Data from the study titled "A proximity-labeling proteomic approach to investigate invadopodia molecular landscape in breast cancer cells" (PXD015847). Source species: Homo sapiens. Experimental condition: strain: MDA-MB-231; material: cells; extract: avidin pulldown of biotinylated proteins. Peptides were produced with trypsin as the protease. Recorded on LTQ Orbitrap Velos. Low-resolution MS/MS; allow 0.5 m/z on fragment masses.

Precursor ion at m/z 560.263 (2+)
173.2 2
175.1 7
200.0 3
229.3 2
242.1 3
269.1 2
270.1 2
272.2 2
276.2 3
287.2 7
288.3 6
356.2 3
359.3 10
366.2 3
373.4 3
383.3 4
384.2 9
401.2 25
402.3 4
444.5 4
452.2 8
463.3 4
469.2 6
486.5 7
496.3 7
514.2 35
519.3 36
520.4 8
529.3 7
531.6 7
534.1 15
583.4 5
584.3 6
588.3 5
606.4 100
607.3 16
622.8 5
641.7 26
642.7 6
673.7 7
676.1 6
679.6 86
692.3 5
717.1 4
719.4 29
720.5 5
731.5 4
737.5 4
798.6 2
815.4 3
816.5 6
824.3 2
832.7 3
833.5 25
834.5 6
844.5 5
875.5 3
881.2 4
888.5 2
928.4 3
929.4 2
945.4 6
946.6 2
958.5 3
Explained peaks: y1 +R at 175.1 | y2 +L at 288.3 | y3 +A at 359.3 | y4 +C(cam) at 519.3 | y5 +S at 606.4 | y6 +L at 719.4 | y7 +N at 833.5 | b1 +(cam)-D at 173.2 | b2 +N at 287.2 | b3 +N at 401.2 | b4 +L at 514.2 | b8 at 945.4 | y5-H2O at 588.3 | y7-NH3 at 816.5 | b2-H2O at 269.1 | b3-H2O at 383.3 | b3-NH3 at 384.2 | b4-H2O at 496.3 | b5-NH3 at 584.3 | b7-NH3 at 815.4 | b8-NH3 at 928.4 | b3 isotope at 402.3 | y4 isotope at 520.4 | y5 isotope at 607.3 | y6 isotope at 720.5 | y7 isotope at 834.5 | b8-NH3 isotope at 929.4 | b8 isotope at 946.6
Match: (cam)-DNNLSC(cam)ALR
Probability: 50%
Other contenders: D(cam)NNLSC(cam)ALR (confidence 40%)
The doubt is over which residue is modified.
Protein: SH3 and PX domain-containing protein 2A (SH3PXD2A, Q5TCZ1)
Residues: 990-998
Organism: Homo sapiens